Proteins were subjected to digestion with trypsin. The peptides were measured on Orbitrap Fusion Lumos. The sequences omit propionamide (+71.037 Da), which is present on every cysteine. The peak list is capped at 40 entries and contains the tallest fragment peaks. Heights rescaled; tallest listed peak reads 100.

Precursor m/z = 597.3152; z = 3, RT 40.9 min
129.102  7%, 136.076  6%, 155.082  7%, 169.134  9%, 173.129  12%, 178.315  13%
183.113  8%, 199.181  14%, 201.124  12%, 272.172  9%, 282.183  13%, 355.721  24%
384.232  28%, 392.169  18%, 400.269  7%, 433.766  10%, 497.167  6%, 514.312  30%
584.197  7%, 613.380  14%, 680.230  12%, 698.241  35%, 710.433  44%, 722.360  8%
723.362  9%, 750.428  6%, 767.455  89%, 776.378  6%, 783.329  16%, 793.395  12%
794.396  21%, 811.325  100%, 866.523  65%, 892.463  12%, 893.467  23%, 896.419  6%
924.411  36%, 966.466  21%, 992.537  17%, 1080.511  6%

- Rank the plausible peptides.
    DEDHSNLIVGPVNKPR 99%

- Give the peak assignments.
  b7: 811.325
y7: 767.455
y8: 866.523
y6: 710.433
b8: 924.411
b6: 698.241
y4: 514.312
y7++: 384.232
y6++: 355.721
a7: 783.329
y5: 613.380
b6-H2O: 680.230
y8++: 433.766
y2: 272.172
GP internal: 155.082
b5: 584.197
y3: 400.269
a8: 896.419
b4: 497.167
y7-NH3: 750.428

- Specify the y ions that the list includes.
  y2, y3, y4, y5, y6, y7 and y8.

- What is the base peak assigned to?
  m/z 811.325 is labelled b7, which refers to the first 7 residues (DEDHSNL), charge 1+.

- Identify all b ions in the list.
  b4, b5, b6, b7 and b8.

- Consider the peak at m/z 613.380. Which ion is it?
  At m/z 613.380 the ion is y5, which denotes the last 5 residues (VNKPR), charge 1+.